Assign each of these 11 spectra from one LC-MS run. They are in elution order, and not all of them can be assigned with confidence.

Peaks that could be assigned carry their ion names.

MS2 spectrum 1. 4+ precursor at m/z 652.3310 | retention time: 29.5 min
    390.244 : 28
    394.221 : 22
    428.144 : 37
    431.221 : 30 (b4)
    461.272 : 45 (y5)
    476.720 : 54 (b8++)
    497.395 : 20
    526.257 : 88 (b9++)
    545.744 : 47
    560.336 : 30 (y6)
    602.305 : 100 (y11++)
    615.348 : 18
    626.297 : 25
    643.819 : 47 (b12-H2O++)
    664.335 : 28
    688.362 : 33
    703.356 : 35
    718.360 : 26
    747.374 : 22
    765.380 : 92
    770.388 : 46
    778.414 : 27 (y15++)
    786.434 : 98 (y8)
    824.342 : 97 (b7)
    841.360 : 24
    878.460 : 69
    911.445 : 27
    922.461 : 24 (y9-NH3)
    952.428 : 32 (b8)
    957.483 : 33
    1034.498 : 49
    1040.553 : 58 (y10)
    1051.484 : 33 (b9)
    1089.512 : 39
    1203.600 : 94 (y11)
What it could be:
1. HGHVDYDKVPGVVYTH(ox)PEVASVGK (confidence 40%)
2. something unlisted (confidence 60%)

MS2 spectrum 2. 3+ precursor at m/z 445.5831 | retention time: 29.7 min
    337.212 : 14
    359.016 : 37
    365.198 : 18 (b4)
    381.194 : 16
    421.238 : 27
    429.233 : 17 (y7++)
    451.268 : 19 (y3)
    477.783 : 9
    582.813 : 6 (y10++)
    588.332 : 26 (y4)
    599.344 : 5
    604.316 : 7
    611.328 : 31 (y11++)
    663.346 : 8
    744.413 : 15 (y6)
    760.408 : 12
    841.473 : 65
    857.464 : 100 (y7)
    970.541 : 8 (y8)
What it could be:
1. IGGHLP(ox)GVHYIR (confidence 55%)
2. IGGH(ox)LPGVHYIR (confidence 10%)
3. IGGHLPGVH(ox)YIR (confidence 5%)
4. something unlisted (confidence 30%)

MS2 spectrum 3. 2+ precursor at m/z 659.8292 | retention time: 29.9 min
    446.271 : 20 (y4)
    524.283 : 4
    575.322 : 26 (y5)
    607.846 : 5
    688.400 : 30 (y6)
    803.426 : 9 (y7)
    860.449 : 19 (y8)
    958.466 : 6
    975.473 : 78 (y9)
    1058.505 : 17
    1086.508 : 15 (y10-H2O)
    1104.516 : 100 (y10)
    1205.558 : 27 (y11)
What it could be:
1. LTES(fo)GDIETIGR (confidence 90%)

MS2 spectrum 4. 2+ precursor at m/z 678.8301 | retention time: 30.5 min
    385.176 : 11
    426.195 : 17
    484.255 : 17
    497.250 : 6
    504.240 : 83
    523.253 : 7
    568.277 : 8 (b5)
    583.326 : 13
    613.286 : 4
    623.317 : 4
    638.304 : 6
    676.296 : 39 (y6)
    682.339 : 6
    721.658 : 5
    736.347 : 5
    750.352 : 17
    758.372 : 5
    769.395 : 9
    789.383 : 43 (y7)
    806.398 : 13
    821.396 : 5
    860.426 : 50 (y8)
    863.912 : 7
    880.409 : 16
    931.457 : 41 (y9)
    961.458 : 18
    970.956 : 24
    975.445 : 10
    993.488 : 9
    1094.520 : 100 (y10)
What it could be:
1. YVYAAIGDP(ox)M(ox)PK (confidence 35%)
2. YVYAAIGDPM(ox)P(ox)K (confidence 35%)
3. something unlisted (confidence 30%)

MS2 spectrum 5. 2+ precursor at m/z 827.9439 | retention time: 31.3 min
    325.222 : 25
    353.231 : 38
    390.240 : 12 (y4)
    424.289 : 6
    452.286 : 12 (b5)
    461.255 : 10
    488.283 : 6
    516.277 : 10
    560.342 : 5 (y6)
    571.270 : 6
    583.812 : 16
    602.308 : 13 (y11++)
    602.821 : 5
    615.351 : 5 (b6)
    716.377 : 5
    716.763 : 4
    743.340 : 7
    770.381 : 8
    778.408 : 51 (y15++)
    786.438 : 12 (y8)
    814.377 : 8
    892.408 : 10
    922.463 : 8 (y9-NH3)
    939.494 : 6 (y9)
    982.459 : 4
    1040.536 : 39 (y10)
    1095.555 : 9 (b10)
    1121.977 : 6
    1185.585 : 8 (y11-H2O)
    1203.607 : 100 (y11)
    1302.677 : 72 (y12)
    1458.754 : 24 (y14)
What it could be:
1. VPGVVYTH(ox)PEVASVGK (confidence 75%)
2. something unlisted (confidence 25%)

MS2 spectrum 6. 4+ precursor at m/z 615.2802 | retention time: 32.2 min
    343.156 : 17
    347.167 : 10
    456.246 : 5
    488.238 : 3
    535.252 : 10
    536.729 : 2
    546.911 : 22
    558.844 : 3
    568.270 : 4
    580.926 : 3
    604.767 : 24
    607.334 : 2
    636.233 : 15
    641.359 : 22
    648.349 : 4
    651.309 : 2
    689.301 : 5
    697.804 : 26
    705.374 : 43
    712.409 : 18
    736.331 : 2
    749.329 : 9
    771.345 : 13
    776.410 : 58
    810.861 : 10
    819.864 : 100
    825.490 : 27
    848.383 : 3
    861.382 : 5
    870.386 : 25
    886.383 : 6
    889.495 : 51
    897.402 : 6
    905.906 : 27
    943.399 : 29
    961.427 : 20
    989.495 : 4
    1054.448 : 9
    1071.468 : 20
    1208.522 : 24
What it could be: no peptide assigned

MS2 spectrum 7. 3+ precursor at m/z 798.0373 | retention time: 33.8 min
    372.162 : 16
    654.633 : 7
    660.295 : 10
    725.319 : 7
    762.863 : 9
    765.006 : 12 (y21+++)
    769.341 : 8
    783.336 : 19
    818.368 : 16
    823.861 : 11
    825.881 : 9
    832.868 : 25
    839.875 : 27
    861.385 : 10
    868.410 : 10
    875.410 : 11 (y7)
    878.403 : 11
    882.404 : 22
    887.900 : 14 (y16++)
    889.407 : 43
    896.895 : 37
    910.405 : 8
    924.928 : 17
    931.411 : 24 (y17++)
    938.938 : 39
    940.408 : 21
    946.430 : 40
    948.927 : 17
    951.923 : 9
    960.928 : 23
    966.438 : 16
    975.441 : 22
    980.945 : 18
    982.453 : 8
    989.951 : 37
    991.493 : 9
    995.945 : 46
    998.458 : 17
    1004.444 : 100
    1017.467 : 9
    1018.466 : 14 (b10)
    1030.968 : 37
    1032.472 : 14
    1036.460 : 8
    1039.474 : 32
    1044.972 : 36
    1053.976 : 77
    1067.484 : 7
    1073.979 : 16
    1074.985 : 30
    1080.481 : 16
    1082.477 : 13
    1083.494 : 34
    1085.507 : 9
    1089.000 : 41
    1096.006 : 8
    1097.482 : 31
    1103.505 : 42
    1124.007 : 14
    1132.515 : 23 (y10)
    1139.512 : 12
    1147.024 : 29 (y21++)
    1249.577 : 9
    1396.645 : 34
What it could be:
1. VYPNGSDEGVEIEAGDFVVFPK, carrying an aluminium ion in place of three protons (+23.958 Da) at an undetermined site (confidence 40%)
2. LRC(cam)AHMGNYASM(ox)EVTGREHR picked at isotope +1 (confidence 10%)
3. something unlisted (confidence 50%)

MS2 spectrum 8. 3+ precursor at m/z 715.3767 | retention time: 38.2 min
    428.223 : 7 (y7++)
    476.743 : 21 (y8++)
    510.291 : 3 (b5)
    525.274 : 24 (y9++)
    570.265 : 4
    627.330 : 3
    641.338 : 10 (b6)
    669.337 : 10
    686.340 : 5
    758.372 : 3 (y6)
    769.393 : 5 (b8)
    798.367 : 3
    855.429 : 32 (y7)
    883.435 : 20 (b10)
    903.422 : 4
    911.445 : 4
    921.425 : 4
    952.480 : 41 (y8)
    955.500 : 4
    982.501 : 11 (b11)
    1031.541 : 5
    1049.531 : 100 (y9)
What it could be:
1. IAEPVMGAGGVIPPPATYFEK (confidence 90%)

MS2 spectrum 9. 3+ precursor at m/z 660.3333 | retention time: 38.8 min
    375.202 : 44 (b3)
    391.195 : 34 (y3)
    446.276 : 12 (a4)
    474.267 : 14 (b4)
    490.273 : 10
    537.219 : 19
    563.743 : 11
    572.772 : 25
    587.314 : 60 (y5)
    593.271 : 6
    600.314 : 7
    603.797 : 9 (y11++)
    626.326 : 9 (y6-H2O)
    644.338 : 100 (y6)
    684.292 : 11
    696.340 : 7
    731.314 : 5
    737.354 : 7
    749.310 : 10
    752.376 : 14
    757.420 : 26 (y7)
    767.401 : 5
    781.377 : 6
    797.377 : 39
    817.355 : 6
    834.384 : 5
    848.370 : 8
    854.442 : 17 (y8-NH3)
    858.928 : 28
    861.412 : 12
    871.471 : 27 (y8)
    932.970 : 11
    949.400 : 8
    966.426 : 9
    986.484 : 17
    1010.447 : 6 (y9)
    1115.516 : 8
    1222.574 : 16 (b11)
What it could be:
1. IFNVLGEPVDNLGPVDTR + an aluminium ion in place of three protons (+23.958 Da) (site open) (confidence 90%)

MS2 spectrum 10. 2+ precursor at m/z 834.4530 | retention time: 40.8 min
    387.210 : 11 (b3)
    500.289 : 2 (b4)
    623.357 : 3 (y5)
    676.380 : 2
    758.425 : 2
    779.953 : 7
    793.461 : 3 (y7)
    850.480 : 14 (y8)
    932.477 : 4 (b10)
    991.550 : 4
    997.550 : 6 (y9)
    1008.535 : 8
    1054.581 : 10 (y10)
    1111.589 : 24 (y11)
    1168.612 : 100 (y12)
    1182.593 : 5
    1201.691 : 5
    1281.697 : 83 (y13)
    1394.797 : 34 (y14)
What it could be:
1. VC(pam)ILGGGFGGLYTALR (confidence 75%)
2. something unlisted (confidence 25%)

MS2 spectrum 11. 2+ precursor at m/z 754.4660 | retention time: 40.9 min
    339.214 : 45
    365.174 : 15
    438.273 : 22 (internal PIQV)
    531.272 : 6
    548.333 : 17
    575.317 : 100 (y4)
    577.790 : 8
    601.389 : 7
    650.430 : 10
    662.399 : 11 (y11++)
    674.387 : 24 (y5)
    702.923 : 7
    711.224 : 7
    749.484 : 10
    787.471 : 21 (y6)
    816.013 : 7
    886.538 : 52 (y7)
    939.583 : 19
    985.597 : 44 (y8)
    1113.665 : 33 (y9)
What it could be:
1. IAPIQVVIVPIW(diox)K (confidence 85%)
2. something unlisted (confidence 15%)

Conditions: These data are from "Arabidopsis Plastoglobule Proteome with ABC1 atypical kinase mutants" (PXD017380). Source organism: Arabidopsis thaliana. Experimental condition: strain: Col-0; time: 2.5 weeks growth; medium: soil, 16 hour photoperiod. The proteins underwent trypsin digestion. The instrument used was Q Exactive.